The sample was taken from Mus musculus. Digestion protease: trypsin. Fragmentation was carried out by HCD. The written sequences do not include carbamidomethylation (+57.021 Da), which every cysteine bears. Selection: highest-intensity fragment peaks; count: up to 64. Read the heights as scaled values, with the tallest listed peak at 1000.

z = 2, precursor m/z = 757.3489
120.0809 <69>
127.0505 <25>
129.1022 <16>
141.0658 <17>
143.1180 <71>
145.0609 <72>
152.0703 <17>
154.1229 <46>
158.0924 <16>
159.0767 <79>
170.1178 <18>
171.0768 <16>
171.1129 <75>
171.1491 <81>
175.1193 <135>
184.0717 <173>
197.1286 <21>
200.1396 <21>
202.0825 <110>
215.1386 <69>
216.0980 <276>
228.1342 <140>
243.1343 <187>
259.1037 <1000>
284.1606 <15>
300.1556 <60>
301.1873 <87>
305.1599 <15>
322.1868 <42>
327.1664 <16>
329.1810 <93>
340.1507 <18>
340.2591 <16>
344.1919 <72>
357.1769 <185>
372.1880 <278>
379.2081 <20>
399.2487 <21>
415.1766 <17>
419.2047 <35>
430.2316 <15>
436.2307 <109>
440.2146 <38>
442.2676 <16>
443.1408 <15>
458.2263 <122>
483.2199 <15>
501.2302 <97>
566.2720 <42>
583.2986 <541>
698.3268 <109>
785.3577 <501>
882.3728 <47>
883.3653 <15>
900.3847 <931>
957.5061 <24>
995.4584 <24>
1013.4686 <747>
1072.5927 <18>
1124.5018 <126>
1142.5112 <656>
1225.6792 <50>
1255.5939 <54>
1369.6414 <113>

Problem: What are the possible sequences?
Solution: [Carbamyl]-TGGLEIDSDFGGFR
Posterior probability: 90%
Alternative assignments: n/a

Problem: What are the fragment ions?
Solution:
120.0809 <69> [F immonium]
127.0505 <25> [?]
129.1022 <16> [?]
141.0658 <17> [?]
143.1180 <71> [GL-CO internal]
145.0609 <72> [b1]
152.0703 <17> [?]
154.1229 <46> [?]
158.0924 <16> [y1-NH3]
159.0767 <79> [?]
170.1178 <18> [?]
171.0768 <16> [?]
171.1129 <75> [GL internal]
171.1491 <81> [?]
175.1193 <135> [y1]
184.0717 <173> [b2-H2O]
197.1286 <21> [?]
200.1396 <21> [?]
202.0825 <110> [b2]
215.1386 <69> [LE-CO internal]
216.0980 <276> [?]
228.1342 <140> [GGL internal]
243.1343 <187> [LE internal]
259.1037 <1000> [b3]
284.1606 <15> [?]
300.1556 <60> [GLE internal]
301.1873 <87> [?]
305.1599 <15> [y2-NH3]
322.1868 <42> [y2]
327.1664 <16> [?]
329.1810 <93> [?]
340.1507 <18> [?]
340.2591 <16> [?]
344.1919 <72> [a4]
357.1769 <185> [GGLE internal]
372.1880 <278> [b4]
379.2081 <20> [y3]
399.2487 <21> [?]
415.1766 <17> [?]
419.2047 <35> [y4-NH3]
430.2316 <15> [?]
436.2307 <109> [y4]
440.2146 <38> [?]
442.2676 <16> [?]
443.1408 <15> [?]
458.2263 <122> [?]
483.2199 <15> [b5-H2O]
501.2302 <97> [b5]
566.2720 <42> [y5-NH3]
583.2986 <541> [y5]
698.3268 <109> [y6]
785.3577 <501> [y7]
882.3728 <47> [y8-H2O]
883.3653 <15> [y8-NH3]
900.3847 <931> [y8]
957.5061 <24> [?]
995.4584 <24> [y9-H2O]
1013.4686 <747> [y9]
1072.5927 <18> [?]
1124.5018 <126> [y10-H2O]
1142.5112 <656> [y10]
1225.6792 <50> [?]
1255.5939 <54> [y11]
1369.6414 <113> [y13]